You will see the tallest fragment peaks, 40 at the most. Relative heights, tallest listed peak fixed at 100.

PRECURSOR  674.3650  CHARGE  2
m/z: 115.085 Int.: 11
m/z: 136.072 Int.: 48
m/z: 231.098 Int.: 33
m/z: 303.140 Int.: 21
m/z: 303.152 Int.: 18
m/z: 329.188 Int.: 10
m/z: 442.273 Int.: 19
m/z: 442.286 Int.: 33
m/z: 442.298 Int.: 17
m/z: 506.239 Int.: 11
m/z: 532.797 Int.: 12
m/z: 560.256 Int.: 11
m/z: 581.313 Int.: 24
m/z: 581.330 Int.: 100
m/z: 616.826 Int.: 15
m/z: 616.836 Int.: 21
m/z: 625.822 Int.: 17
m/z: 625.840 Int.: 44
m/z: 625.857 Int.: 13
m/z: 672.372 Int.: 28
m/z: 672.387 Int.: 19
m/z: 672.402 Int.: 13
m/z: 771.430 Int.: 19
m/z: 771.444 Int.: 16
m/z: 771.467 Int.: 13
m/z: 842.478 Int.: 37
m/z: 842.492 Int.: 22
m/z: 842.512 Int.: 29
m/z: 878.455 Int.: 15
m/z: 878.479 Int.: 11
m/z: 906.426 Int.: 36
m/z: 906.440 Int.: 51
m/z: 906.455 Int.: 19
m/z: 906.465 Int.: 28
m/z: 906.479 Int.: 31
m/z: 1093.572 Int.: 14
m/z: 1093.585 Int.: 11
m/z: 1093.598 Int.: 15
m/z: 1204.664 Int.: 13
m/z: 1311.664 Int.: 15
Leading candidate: GEYRAVTELGRP
P(correct): 99%
PTMs: none; Molecular formula: C58H94N18O19; Monoisotopic mass: 1346.6943 Da; Precursor mass error: +15.7 ppm; Order taken from the database: G1-E2, Y3-R4, T7-E8, G10-R11
Explained peaks: 329.188 = y3 | 442.273 = y4 | 506.239 = b4 | 560.256 = b5-NH3 | 581.330 = y10(2+) | 616.826 = b11(2+) | 672.372 = y6 | 771.430 = y7 | 842.478 = y8 | 906.426 = b8

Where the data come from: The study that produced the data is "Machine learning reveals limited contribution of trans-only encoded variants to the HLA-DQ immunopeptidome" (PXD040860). Taxonomy: Homo sapiens. The sample: run type: fraction series; strain: IHW09075; material: HLA-homozygous B lymphoblastoid cells; medium: RPMI with 15% fetal bovine serum and sodium pyruvate; extract: HLA-DQ-bound peptides (SPVL3 antibody affinity eluate); fraction: RP-HPLC fraction 20. The peptides were not produced by a protease digestion step. Data were collected on TripleTOF 5600.